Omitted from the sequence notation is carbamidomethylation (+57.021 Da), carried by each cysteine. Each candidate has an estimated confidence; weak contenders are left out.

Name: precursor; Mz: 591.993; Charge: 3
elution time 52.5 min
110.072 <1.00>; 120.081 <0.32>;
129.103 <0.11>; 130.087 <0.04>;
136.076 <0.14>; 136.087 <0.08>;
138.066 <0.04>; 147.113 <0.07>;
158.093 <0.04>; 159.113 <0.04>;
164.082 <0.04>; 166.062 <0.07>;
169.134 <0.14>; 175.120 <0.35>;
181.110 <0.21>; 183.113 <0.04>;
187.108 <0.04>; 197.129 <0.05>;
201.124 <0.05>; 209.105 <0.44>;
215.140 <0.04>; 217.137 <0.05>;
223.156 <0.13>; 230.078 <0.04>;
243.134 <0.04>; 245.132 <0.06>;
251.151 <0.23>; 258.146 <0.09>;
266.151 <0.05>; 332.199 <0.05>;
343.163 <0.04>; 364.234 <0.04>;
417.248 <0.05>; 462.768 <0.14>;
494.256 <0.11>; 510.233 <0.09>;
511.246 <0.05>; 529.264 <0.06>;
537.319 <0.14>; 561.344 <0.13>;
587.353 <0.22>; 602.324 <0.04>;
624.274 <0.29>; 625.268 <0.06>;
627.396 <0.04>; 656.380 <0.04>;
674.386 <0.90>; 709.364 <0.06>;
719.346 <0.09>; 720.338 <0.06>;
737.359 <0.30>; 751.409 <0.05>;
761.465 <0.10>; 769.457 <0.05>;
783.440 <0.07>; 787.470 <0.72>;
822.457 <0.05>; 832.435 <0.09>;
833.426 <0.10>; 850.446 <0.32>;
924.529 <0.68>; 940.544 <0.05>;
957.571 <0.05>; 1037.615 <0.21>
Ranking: {"HASVDNLLHLSGLLER": "very high"}
PTMs: none | Elemental formula: C77H128N24O24 | Theoretical neutral mass: 1772.9533 Da | Intensity explained: 78% | Protein's organism: Homo sapiens | Measured neutral mass: 1772.957 Da
Matched peaks: y1+ +R = 175.120; y3+ +LE = 417.248; y5+ +GL = 587.353; y6+ +S = 674.386; y7+ +L = 787.470; y8+ +H = 924.529; y8++ = 462.768; y9+ +L = 1037.615; y14++ = 783.440; b2+ +HA = 209.105; b5+ +SVD = 510.233; b6+ +N = 624.274; b7+ +L = 737.359; b8+ +L = 850.446; b9++ +H = 494.256; y1-NH3+ = 158.093; y6-H2O+ = 656.380; y7-H2O+ = 769.457; b7-H2O+ = 719.346; b7-NH3+ = 720.338; b8-H2O+ = 832.435; b8-NH3+ = 833.426; a2+ = 181.110; a7+ = 709.364; internal-SV-CO = 159.113; internal-LS-H2O = 183.113; internal-SV = 187.108; internal-LS = 201.124; internal-LE-CO = 215.140; internal-LH-CO = 223.156; internal-DN = 230.078; internal-LE = 243.134; internal-LH = 251.151; internal-ASV = 258.146; internal-DNL = 343.163; internal-LLH = 364.234; immonium H = 110.072

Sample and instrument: The origin of the sample is Homo sapiens. Precursor fragmentation: HCD.